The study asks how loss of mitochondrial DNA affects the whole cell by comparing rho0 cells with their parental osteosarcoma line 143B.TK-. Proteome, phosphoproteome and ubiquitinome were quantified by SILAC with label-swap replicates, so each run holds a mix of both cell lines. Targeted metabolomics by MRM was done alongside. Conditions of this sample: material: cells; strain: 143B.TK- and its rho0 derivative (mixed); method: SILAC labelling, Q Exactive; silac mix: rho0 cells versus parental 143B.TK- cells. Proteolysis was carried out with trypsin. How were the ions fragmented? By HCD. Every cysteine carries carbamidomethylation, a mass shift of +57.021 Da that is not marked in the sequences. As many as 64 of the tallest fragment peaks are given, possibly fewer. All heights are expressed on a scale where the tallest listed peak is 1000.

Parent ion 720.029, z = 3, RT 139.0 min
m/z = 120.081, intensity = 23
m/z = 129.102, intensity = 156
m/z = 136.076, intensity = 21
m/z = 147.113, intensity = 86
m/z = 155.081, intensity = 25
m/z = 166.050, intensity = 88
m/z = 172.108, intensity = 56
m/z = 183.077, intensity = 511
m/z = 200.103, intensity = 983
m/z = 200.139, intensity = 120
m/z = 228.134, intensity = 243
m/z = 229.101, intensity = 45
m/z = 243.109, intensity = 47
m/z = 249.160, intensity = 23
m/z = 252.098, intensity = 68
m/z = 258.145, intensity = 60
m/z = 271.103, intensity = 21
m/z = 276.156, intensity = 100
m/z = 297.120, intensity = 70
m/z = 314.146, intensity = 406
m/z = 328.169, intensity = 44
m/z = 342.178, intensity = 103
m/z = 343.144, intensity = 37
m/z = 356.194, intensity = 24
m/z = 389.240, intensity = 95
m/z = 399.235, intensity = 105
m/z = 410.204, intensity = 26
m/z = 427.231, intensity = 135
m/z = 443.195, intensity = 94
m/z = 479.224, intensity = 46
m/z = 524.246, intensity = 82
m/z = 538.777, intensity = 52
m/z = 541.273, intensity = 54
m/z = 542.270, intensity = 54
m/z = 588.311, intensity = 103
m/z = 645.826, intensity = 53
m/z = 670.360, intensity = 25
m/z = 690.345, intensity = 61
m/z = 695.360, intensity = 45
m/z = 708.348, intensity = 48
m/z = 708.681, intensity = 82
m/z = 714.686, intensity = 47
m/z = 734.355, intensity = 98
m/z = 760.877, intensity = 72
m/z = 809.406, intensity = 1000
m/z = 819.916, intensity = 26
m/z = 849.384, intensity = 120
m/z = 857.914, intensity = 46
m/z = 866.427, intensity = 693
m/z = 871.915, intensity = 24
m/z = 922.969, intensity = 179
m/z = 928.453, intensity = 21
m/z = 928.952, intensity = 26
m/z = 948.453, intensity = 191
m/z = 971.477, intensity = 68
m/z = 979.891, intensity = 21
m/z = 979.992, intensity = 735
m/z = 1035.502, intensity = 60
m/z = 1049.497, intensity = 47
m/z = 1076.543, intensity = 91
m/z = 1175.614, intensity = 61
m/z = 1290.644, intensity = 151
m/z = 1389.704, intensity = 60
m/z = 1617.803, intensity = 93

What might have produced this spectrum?
#1 AQNLNPMVDVKVDTEDIEK [0.99]

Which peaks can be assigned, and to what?
129.102 -> y1-H2O, 147.113 -> y1, 172.108 -> a2, 183.077 -> b2-NH3, 200.103 -> b2, 200.139 -> internal-NL-CO, 228.134 -> internal-NL, 229.101 -> internal-PM, 243.109 -> internal-QN, 258.145 -> y2-H2O, 276.156 -> y2, 297.120 -> b3-NH3, 314.146 -> b3, 328.169 -> internal-PMV, 342.178 -> internal-NLN, 343.144 -> internal-NPM, 356.194 -> internal-QNL, 389.240 -> y3, 399.235 -> a4, 410.204 -> b4-NH3, 427.231 -> b4, 443.195 -> internal-PMVD, 524.246 -> b5-NH3, 538.777 -> y9(2+), 541.273 -> b5, 588.311 -> y10(2+), 645.826 -> y11(2+), 670.360 -> internal-PMVDVK, 695.360 -> y12(2+), 734.355 -> y6, 760.877 -> y13(2+), 809.406 -> y14(2+), 849.384 -> y7, 857.914 -> y15-NH3(2+), 866.427 -> y15(2+), 922.969 -> y16(2+), 948.453 -> y8, 971.477 -> y17-NH3(2+), 979.992 -> y17(2+), 1035.502 -> y18-NH3(2+), 1076.543 -> y9, 1175.614 -> y10, 1290.644 -> y11, 1389.704 -> y12, 1617.803 -> y14

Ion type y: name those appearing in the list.
y1, y2, y3, y6, y7, y8, y9, y10, y11, y12, y13, y14, y15, y16 and y17.

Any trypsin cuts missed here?
Missed cleavages: 1; C-terminal to K11.